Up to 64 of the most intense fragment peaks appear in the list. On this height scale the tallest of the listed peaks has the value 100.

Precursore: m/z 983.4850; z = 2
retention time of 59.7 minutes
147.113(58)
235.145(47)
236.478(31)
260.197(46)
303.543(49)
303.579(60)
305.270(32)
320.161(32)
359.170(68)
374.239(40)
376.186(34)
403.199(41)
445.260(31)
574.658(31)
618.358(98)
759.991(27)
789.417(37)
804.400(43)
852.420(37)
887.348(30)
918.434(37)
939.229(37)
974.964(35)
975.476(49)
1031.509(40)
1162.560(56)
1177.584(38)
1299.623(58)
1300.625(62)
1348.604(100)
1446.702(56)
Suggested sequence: VYGTVFHMNQGNPFNLK
Estimated probability: 99%
Chemical formula: C90H132N24O24S; Theoretical neutral mass: 1964.9567 Da; Explained intensity: 66%; Order not shown by the fragments: V1-Y2, T4-V5, N9-Q10, G11-N12, P13-F14
Peak assignments:
| m/z | ion |
|---|---|
| 147.113 | y1 |
| 235.145 | a2 |
| 260.197 | y2 |
| 320.161 | b3 |
| 359.170 | NPF internal |
| 374.239 | y3 |
| 403.199 | b4-H2O |
| 618.358 | y5 |
| 789.417 | y7 |
| 804.400 | b7 |
| 852.420 | y15++ |
| 974.964 | precursor-NH3++ |
| 1031.509 | y9 |
| 1162.560 | y10 |
| 1299.623 | y11 |
| 1300.625 | y11 isotope |
| 1348.604 | b12 |
| 1446.702 | y12 |

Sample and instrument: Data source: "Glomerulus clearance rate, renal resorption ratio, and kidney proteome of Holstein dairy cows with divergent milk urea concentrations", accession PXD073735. Material from Bos taurus was analysed. The digesting enzyme was trypsin. The measurements were made on Q Exactive HF.